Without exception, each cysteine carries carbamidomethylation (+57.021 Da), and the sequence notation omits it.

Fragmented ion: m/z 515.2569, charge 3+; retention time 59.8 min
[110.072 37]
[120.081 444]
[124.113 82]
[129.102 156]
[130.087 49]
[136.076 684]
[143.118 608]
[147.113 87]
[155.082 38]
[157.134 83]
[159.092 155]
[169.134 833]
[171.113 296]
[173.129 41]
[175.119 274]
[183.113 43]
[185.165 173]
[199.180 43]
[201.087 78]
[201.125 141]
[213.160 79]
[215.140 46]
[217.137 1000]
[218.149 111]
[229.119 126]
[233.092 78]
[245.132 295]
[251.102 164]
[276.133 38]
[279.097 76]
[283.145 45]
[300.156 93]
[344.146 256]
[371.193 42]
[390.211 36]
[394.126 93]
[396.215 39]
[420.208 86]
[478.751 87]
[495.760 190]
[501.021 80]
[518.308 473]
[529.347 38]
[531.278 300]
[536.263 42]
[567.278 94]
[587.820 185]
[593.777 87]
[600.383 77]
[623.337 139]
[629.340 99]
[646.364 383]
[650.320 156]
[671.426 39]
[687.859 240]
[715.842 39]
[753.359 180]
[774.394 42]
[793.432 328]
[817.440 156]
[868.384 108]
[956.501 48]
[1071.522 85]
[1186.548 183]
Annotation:
mz,ion
147.113,y1 +K
518.308,y5
646.364,y6 +Q
793.432,y7 +F
956.501,y8 +Y
478.751,y8++
1071.522,y9 +D
536.263,y9++
1186.548,y10 +D
593.777,y10++
650.320,y11++ +I
715.842,y12++ +M
245.132,b2 +IM
129.102,y1-H2O
130.087,y1-NH3
629.340,y6-NH3
217.137,a2
201.125,int. ID-CO
229.119,int. ID
251.102,int. DY-CO
276.133,int. FQ
279.097,int. DY
344.146,int. IDD
394.126,int. DDY
120.081,F immonium
136.076,Y immonium
Peptide call: IMIDDYFQGGTRK (confidence 0.99)
Modifications: none; Monoisotopic mass: 1542.7501 Da; Mass error: -0.8 ppm; Intensity explained: 51%; Bond coverage: 9 of 12; Protein's organism: Paracoccus denitrificans; Observed mass: 1542.749 Da; Order taken from the database: G9-R12

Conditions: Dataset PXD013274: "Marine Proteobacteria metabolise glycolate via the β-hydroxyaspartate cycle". The material is from Paracoccus denitrificans PD1222. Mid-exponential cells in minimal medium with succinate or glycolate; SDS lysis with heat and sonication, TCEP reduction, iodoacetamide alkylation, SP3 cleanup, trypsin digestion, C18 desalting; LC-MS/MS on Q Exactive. The sample: strain: PD1222; material: cells; time: mid-exponential phase; extract: SDS lysate, tryptic peptides (SP3). Proteolytic enzyme: trypsin. What were the spectra measured on? Q Exactive.